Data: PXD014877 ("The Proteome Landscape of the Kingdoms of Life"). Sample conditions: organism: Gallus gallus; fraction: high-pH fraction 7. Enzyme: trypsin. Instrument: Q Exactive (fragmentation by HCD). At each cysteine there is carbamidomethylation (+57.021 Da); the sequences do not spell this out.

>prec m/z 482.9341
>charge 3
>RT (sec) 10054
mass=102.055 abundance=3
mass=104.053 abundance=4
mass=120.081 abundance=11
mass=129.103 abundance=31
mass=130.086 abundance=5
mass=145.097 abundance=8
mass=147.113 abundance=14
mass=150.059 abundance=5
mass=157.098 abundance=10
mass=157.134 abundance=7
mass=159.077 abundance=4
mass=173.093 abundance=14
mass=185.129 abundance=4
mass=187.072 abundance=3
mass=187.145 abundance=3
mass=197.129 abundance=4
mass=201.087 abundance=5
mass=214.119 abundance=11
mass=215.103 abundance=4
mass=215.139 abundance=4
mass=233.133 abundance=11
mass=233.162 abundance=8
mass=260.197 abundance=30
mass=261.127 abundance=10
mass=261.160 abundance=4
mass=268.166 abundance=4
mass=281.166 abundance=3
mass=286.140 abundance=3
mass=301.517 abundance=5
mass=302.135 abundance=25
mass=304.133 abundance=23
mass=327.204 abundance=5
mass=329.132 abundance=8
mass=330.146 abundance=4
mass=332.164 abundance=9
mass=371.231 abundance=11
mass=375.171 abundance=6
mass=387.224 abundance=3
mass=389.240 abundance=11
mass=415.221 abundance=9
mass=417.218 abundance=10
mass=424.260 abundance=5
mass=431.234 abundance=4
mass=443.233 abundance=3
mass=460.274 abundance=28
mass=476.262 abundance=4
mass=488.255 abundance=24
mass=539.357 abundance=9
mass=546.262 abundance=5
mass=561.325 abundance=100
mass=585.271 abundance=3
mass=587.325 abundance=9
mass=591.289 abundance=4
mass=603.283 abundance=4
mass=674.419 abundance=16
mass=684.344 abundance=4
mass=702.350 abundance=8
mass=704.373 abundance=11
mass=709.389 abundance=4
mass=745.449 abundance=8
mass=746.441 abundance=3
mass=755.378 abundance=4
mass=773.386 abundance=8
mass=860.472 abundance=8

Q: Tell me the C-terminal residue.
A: K, that is, lysine.

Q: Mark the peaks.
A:
y1 147.113
y2 260.197
y3 389.240
y4 460.274
y5 561.325
y5^2 281.166
y7 745.449
y8 860.472
b2 157.098
b3 304.133
b4 417.218
b5 488.255
b6 587.325
b7 702.350
b8 773.386
y1-NH3 130.086
y3-H2O 371.231
b7-H2O 684.344
b8-CH4SO 709.389
b8-H2O 755.378
a2 129.103
internal TA-CO 145.097
internal LA-CO 157.134
internal DA-CO 159.077
internal TA 173.093
internal LA 185.129
internal DA 187.072
internal IT-CO 187.145
internal IT-H2O 197.129
internal AE 201.087
internal VD 215.103
internal IT 215.139
internal M(ox)L-CO 233.133
internal M(ox)L 261.127
internal AVD 286.140
internal TAE 302.135
internal M(ox)LA 332.164
internal ITAE 415.221
internal VM(ox)LA 431.234
imm. E 102.055
imm. M 104.053

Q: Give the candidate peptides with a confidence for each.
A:
  GVM(ox)LAVDAITAELK, confident, 99%

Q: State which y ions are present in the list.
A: y1, y2, y3, y4, y5, y7 and y8.

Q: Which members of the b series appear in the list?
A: b2, b3, b4, b5, b6, b7 and b8.